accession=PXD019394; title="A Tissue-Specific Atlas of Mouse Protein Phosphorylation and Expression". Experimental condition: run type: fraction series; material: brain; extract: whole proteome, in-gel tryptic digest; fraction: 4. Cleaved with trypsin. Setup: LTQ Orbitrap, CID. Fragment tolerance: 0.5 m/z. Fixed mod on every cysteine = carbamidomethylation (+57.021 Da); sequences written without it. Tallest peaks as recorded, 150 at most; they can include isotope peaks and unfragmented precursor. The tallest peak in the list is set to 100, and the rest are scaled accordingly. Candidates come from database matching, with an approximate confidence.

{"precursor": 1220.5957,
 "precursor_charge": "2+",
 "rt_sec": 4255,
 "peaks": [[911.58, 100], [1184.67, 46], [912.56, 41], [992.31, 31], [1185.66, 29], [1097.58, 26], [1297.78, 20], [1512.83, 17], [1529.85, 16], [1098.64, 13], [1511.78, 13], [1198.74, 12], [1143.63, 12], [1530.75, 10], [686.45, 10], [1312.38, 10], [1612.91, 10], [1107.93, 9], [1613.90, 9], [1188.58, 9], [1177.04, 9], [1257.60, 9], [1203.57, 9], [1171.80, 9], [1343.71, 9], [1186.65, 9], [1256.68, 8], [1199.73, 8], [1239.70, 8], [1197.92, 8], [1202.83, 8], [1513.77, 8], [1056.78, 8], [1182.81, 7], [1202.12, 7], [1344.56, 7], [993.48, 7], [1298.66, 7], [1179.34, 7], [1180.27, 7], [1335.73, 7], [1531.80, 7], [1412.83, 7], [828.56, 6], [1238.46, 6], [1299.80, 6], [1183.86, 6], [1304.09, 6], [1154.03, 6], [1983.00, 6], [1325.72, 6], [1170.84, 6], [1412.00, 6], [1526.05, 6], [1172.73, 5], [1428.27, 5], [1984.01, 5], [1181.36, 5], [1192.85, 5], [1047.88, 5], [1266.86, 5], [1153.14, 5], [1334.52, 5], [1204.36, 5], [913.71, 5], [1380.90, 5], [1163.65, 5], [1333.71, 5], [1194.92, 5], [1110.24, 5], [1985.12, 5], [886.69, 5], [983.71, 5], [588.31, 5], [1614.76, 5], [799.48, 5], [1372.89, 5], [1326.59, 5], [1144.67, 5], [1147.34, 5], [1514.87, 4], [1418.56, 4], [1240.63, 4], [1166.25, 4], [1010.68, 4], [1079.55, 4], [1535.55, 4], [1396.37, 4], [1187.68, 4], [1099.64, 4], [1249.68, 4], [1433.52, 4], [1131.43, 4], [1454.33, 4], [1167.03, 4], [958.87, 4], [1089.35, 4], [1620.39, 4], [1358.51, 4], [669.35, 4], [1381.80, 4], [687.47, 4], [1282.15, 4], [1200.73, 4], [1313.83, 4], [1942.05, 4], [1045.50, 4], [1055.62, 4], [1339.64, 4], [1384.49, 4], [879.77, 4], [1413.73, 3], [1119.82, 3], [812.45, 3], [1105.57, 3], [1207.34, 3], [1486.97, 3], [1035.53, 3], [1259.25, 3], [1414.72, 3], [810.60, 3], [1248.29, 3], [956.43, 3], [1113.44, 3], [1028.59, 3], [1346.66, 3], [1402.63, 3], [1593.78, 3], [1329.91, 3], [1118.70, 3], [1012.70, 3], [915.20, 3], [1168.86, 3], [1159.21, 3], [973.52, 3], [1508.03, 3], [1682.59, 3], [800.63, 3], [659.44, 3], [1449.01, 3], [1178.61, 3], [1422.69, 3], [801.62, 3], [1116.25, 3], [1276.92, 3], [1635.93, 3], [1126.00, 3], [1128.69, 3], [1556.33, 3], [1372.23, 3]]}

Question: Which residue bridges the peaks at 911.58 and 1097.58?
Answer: gap=186.00; residue=tryptophan (W); residue mass=186.08

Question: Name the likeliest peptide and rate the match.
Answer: NITEPLCSLDISWPQNATQPR
Chance of being right: 99%

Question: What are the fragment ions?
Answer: 686.45 y6, 687.47 y6 13C, 828.56 b7, 911.58 y8, 912.56 y8 13C, 992.31 y17^2, 1028.59 b9, 1097.58 y9, 1098.64 y9 13C, 1143.63 b10, 1144.67 b10 13C, 1184.67 y10, 1185.66 y10 13C, 1239.70 b11-NH3, 1240.63 b11-NH3 13C, 1256.68 b11, 1297.78 y11, 1298.66 y11 13C, 1325.72 b12-H2O, 1326.59 b12-H2O 13C, 1343.71 b12, 1344.56 b12 13C, 1412.83 y12, 1413.73 y12 13C, 1511.78 b13-H2O, 1512.83 b13-NH3, 1513.77 b13-NH3 13C, 1529.85 b13, 1530.75 b13 13C, 1612.91 y14, 1613.90 y14 13C, 1983.00 y17, 1984.01 y17 13C

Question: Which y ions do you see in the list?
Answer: y6, y8, y9, y10, y11, y12, y14 and y17.

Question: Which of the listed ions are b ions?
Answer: b7, b9, b10, b11, b12 and b13.

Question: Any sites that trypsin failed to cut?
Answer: None.

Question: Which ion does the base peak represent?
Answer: The peak at m/z 911.58 is assigned to y8, which represents the last 8 residues (PQNATQPR), charge 1+.